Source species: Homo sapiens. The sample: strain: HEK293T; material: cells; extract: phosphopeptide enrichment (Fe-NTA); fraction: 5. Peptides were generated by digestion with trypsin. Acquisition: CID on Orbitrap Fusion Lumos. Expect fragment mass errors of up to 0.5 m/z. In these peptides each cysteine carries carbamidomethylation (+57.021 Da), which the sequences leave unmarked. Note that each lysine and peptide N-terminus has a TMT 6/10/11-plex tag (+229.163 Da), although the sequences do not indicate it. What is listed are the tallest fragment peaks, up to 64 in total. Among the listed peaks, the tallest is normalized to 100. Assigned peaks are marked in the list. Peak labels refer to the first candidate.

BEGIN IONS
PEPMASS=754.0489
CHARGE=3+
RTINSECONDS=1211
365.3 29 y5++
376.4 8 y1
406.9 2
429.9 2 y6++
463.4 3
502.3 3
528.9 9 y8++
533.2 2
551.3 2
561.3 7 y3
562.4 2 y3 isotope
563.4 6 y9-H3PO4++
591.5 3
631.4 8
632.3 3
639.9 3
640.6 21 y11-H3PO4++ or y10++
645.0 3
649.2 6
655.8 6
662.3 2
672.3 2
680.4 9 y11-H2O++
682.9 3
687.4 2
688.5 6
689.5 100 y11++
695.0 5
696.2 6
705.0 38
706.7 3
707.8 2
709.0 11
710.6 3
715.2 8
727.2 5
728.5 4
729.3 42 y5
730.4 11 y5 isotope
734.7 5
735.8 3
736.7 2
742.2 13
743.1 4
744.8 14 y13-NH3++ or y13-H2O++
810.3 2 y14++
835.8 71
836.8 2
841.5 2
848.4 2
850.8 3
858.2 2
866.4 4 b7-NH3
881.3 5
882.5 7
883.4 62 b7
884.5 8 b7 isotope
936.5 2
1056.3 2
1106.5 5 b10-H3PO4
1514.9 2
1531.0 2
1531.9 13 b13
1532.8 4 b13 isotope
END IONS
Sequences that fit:
#1 PSQVNGAPGS(+79.97)PTEPAGQK (99%)
Modified residues: phosphorylation on S10
Formula: C88[13C]8H157N24[15N]2O34P
Theoretical neutral mass: 2259.1302 Da
Intensity explained: 57%
Protein's organism: Homo sapiens